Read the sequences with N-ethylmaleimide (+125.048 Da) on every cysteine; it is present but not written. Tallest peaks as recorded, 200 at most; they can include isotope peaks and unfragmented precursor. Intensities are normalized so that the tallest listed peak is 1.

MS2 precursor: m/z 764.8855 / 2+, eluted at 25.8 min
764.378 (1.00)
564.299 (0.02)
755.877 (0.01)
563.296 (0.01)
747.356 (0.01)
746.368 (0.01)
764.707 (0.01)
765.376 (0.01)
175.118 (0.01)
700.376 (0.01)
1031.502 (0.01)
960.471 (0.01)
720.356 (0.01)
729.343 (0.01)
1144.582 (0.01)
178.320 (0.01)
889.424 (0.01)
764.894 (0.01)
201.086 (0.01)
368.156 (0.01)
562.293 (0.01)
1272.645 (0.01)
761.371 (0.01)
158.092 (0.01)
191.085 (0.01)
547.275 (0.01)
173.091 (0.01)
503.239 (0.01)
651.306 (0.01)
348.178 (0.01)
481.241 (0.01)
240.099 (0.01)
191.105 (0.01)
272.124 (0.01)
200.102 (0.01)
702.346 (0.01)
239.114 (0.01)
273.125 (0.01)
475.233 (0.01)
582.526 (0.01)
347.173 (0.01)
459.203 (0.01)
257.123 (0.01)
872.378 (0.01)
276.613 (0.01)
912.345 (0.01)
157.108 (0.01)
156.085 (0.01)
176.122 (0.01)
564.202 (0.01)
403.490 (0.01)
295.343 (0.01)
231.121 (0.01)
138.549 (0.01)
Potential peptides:
1. QQQLAAQQQAQMR (99%)
Calculated monoisotopic mass: 1527.7576 Da
Mass error: -0.8 ppm
Share of listed intensity explained: 4%
Bond coverage: 7 of 12
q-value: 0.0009
Order taken from the database: Q8-M12
Assigned peaks:
157.11 y1-H2O+
158.09 y1-NH3+
175.12 y1+
176.12 y1+ iso1
239.11 b2-H2O+
240.10 b2-NH3+
257.12 b2+
368.16 b3-NH3+
459.20 QAQM internal
481.24 b4-NH3+
755.88 parent-H2O++
761.37 y6+
889.42 y7+
960.47 y8+
1031.50 y9+
1144.58 y10+
1272.65 y11+

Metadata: Species listed for the study: Yarrowia lipolytica and Rhodotorula toruloides. Proteolysis: trypsin. The method of fragmentation was HCD.